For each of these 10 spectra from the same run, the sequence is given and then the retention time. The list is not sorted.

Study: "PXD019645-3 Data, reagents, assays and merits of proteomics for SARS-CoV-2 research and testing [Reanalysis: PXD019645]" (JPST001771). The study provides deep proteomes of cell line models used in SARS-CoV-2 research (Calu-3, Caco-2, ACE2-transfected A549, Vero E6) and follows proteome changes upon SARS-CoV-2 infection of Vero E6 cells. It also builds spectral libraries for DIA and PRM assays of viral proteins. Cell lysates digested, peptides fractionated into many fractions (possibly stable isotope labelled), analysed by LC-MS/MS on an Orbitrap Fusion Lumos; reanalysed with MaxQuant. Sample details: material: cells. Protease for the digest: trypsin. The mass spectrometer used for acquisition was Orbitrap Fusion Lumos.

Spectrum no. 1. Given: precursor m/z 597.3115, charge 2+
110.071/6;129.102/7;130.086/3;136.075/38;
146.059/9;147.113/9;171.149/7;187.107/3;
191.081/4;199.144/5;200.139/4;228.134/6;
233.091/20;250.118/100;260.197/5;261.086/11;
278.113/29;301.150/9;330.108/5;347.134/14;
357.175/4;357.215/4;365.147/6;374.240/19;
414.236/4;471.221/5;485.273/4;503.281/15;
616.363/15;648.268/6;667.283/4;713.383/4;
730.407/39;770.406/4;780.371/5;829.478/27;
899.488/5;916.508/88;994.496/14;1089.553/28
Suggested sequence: NYSVNLENLK, almost certain, 99%
Ions assigned: 250.118 a2, 916.508 y8, 730.407 y6, 136.075 imm Y, 278.113 b2, 829.478 y7, 374.240 y3, 616.363 y5, 503.281 y4, 347.134 b3-18, 261.086 b2-17, 147.113 y1, 301.150 internal-SVN, 129.102 y1-18, 228.134 internal-NL, 365.147 b3, 471.221 internal-NLEN, 899.488 y8-17, 260.197 y2, 713.383 y6-17, 200.139 internal-NL-28, 357.175 internal-NLE, 414.236 internal-SVNL, 357.215 y3-17, 485.273 y4-18, 130.086 y1-17, 187.107 internal-SV
Retention time: 9.4 min

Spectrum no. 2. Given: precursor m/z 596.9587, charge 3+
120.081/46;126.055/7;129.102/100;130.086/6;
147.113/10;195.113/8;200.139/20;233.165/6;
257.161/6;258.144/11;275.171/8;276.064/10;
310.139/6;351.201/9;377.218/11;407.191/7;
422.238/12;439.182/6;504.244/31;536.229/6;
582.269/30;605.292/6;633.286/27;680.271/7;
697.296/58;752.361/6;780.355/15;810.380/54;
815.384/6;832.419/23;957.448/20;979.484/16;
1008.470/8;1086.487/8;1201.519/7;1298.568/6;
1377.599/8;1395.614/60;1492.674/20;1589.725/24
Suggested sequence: AKPPPPDEFLDC(+57.02)FQK, almost certain, 99%
Ions assigned: 129.102 y1-18, 1395.614 y11, 697.296 y5, 810.380 y6, 120.081 imm F, 504.244 internal-PPPPD, 582.269 y4, 633.286 internal-PPPPDE, 1589.725 y13, 832.419 b8, 957.448 y7, 200.139 b2, 1492.674 y12, 979.484 b9, 422.238 y3, 258.144 y2-17, 377.218 b4-17, 147.113 y1, 276.064 internal-DC(+57.02), 1086.487 y8, 275.171 y2, 195.113 internal-PP, 1377.599 y11-18, 407.191 internal-PPPD, 1201.519 y9, 680.271 y5-17, 815.384 b8-17, 310.139 internal-PPD, 1298.568 y10, 257.161 y2-18, 439.182 internal-PPDE, 130.086 y1-17
Retention time: 10.2 min

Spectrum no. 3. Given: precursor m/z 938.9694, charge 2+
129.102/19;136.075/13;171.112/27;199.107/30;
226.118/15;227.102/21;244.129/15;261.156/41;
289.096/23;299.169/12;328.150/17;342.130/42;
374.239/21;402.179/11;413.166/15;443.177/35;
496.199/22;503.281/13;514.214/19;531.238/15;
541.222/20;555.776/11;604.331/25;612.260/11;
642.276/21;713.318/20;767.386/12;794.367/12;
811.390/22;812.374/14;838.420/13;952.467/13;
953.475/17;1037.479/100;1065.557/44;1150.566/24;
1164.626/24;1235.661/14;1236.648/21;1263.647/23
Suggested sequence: TPEDAQAVINAYTEINK, almost certain, 99%
Ions assigned: 1065.557 y9, 342.130 internal-PED, 261.156 y2, 443.177 b4, 199.107 b2, 171.112 a2, 604.331 y5, 1164.626 y10, 496.199 b5-18, 227.102 internal-PE, 374.239 y3, 642.276 b6, 541.222 internal-PEDAQ, 713.318 b7, 514.214 b5, 129.102 y1-18, 328.150 b3, 413.166 internal-PEDA, 244.129 y2-17, 1235.661 y11, 812.374 b8, 136.075 imm Y, 503.281 y4, 838.420 y7, 952.467 y8, 794.367 b8-18, 767.386 y6, 299.169 internal-QAV, 612.260 internal-PEDAQA
Probable co-eluting peptide: C(+57.02)QLDVLLPEPNC(+57.02)PAPR (2+), giving 289.096 b2, 402.179 b3, 811.390 y7, 1037.479 y9, 1150.566 y10, 1263.647 y11
Retention time: 12.5 min

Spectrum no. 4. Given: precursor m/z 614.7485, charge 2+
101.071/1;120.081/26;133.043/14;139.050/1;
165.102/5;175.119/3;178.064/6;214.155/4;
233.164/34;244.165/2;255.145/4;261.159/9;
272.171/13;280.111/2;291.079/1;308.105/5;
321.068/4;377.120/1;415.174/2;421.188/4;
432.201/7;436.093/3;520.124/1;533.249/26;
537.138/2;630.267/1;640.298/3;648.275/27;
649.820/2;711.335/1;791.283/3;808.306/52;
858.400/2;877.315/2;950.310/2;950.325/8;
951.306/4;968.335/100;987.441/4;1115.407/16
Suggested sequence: LFC(+57.02)C(+57.02)DTC(+57.02)PR, almost certain, 99%
Ions assigned: 968.335 y7, 808.306 y6, 233.164 a2, 648.275 y5, 533.249 y4, 120.081 imm F, 1115.407 y8, 133.043 imm C(cam), 272.171 y2, 261.159 b2, 950.325 y7-18, 432.201 y3, 308.105 internal-FC(+57.02), 951.306 y7-17, 321.068 internal-C(+57.02)C(+57.02), 255.145 y2-17, 421.188 b3, 175.119 y1, 436.093 internal-C(+57.02)C(+57.02)D, 791.283 y6-17, 537.138 internal-C(+57.02)C(+57.02)DT, 415.174 y3-17, 280.111 internal-FC(+57.02)-28, 630.267 y5-18
Retention time: 6.3 min

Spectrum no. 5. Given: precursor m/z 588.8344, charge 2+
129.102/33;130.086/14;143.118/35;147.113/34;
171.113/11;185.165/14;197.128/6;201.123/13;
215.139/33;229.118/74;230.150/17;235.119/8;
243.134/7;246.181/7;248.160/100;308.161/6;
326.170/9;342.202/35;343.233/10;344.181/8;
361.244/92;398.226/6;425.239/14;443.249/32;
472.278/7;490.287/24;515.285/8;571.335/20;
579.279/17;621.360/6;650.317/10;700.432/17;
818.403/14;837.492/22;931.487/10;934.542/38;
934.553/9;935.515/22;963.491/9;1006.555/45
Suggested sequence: GIAGEKFDIVK, almost certain, 99%
Ions assigned: 1006.555 y9, 143.118 a2, 147.113 y1, 129.102 y1-18, 935.515 y8, 818.403 b8, 130.086 y1-17, 171.113 b2, 931.487 b9, 246.181 y2, 621.360 y5
Retention time: 7.8 min

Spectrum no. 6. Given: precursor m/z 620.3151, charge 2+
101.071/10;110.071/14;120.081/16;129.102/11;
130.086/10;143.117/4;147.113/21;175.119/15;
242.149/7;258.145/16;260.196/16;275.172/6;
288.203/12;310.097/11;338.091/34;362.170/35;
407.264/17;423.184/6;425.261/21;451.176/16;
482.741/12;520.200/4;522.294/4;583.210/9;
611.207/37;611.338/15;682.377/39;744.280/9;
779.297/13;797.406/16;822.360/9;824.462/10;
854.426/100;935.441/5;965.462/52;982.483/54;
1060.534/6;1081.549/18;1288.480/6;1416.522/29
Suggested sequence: SGLQGDAWHLR, almost certain, 99%
Ions assigned: 854.426 y7, 982.483 y8, 965.462 y8-17, 682.377 y5, 425.261 y3, 258.145 b3, 797.406 y6, 611.338 y4, 175.119 y1, 110.071 imm H, 288.203 y2, 482.741 y8-18^2, 101.071 imm Q, 242.149 internal-LQ
Retention time: 7.6 min

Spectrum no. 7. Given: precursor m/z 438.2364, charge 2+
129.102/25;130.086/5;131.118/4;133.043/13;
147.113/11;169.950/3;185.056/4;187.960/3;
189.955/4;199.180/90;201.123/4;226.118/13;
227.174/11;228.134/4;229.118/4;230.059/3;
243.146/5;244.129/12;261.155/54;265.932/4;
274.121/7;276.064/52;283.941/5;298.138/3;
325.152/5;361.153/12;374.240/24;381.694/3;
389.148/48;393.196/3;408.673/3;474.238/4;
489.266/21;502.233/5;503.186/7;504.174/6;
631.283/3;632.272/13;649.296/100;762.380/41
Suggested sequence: LLC(+57.02)DINK, almost certain, 99%
Ions assigned: 649.296 y5, 199.180 a2, 261.155 y2, 276.064 internal-C(+57.02)D, 389.148 internal-LC(+57.02)D, 762.380 y6, 129.102 y1-18, 374.240 y3, 489.266 y4, 133.043 imm C(cam), 632.272 y5-17, 244.129 y2-17, 227.174 b2, 147.113 y1, 274.121 internal-LC(+57.02), 130.086 y1-17, 243.146 y2-18, 325.152 y5^2, 502.233 b4, 474.238 a4, 228.134 internal-IN, 229.118 internal-DI, 201.123 internal-DI-28, 381.694 y6^2, 631.283 y5-18
Retention time: 6.2 min

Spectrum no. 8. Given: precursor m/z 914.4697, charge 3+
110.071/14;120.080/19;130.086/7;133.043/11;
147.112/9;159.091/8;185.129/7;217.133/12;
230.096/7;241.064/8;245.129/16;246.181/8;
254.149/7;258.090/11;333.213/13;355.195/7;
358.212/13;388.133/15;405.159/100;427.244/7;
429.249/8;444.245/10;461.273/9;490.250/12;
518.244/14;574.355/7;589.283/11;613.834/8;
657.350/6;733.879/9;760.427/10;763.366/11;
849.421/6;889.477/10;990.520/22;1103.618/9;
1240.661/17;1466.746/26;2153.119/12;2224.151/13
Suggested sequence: C(+57.02)PFLALSATISNPEHLTEWLQSVK, almost certain, 99%
Ions assigned: 405.159 b3, 1466.746 y12, 990.520 y8, 120.080 imm F, 1240.661 y10, 245.129 internal-PF, 518.244 b4, 110.071 imm H, 333.213 y3, 358.212 internal-PFL, 2224.151 y20, 217.133 internal-PF-28, 2153.119 y19, 490.250 a4, 589.283 b5, 133.043 a1, 258.090 b2, 889.477 y7, 444.245 y4-17, 760.427 y6, 1103.618 y9, 147.112 y1, 461.273 y4, 733.879 y12^2, 159.091 imm W, 429.249 internal-PFLA, 246.181 y2, 230.096 a2, 130.086 y1-17, 574.355 y5, 185.129 internal-LA
Retention time: 16.6 min

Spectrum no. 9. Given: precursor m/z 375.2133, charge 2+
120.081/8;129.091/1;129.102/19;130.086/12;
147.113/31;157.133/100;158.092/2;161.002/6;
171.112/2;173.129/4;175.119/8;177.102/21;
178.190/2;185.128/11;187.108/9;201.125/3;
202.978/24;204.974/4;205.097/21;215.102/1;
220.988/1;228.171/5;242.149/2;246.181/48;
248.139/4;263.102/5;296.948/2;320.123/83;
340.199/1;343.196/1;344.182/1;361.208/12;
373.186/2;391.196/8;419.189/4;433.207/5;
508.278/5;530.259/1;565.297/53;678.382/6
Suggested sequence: ALGFDVK, almost certain, 99%
Ions assigned: 157.133 a2, 320.123 internal-GFD, 565.297 y5, 246.181 y2, 147.113 y1, 205.097 internal-GF, 177.102 internal-GF-28, 129.102 y1-18, 361.208 y3, 130.086 y1-17, 185.128 b2, 187.108 internal-DV-28, 120.081 imm F, 678.382 y6, 263.102 internal-FD, 433.207 internal-LGFD, 508.278 y4, 228.171 y2-18, 419.189 internal-GFDV, 171.112 internal-LG, 242.149 b3, 343.196 y3-18, 215.102 internal-DV, 344.182 y3-17
Retention time: 8.3 min

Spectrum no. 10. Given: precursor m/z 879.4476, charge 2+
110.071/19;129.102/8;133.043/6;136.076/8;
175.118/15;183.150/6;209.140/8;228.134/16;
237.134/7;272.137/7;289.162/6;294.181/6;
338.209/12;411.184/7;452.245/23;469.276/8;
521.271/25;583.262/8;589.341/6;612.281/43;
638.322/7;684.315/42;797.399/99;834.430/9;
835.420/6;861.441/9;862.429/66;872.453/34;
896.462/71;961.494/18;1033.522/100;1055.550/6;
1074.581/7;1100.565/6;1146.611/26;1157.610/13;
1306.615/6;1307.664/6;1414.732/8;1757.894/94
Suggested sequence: (-17.03)-QLLNC(+57.02)LHVITMYNR, almost certain, 99%
Ions assigned: 1033.522 y8, 797.399 y6, 1757.894 precursor, 896.462 y7, 862.429 b7, 612.281 b5, 684.315 y5, 1146.611 y9, 452.245 b4, 110.071 imm H, 961.494 b8, 228.134 internal-LN, 175.118 y1, 1157.610 b10-18, 338.209 b3, 834.430 a7, 209.140 internal-HV-28, 583.262 y4, 136.076 imm Y, 272.137 y2-17, 237.134 internal-HV, 411.184 internal-C(+57.02)LH, 1074.581 b9, 289.162 y2, 133.043 imm C(cam), 1306.615 y10
Retention time: 15.3 min